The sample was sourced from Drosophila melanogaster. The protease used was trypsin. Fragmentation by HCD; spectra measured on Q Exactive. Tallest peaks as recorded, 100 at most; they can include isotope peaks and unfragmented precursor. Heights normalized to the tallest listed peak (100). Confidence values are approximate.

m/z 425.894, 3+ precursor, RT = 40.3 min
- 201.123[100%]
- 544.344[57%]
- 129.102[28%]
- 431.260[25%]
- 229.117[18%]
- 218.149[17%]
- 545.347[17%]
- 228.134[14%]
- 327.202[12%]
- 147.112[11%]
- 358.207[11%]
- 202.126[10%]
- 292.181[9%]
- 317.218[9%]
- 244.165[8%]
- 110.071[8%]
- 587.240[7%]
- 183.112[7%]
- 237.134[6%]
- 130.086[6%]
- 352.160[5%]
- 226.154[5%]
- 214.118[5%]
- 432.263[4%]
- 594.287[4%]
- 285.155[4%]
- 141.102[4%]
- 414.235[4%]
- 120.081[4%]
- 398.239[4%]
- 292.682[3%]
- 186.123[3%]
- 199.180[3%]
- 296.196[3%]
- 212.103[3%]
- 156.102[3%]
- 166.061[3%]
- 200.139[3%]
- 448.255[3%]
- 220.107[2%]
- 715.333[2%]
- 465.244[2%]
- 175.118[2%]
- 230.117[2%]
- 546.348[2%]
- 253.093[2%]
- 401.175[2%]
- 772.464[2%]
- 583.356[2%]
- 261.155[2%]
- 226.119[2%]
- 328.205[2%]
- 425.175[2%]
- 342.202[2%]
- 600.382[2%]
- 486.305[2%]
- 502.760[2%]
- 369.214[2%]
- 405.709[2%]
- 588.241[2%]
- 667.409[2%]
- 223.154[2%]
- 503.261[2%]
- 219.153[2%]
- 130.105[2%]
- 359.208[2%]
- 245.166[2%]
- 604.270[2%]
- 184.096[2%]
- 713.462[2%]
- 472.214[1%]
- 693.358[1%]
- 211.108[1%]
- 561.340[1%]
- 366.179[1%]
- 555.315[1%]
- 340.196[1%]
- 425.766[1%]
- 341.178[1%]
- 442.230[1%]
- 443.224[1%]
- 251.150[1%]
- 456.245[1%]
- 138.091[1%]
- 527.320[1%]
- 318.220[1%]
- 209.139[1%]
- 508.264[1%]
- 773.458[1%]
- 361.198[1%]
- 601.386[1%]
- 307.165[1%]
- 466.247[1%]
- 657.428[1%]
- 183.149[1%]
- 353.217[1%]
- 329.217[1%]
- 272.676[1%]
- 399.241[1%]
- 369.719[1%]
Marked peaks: imm. F = 120.081, y1-H2O = 129.102, y1-NH3 = 130.086, y1-H2O M+1 = 130.105, y1 = 147.112, y2-H2O = 226.154, y2 = 244.165, y2 M+1 = 245.166, b3 = 401.175, b7-H2O++ = 405.709, b8++ = 443.224, y4 = 448.255, b4 = 472.214, y5 = 561.340, b5 = 587.240, b5 M+1 = 588.241, b6 = 715.333
Assignment: RDEADKIGFPK (prob. 90%)
PTMs: none
Formula: C56H90N16O18
Monoisotopic mass: 1274.6619 Da
Share of listed intensity explained: 16%
Organism: Drosophila melanogaster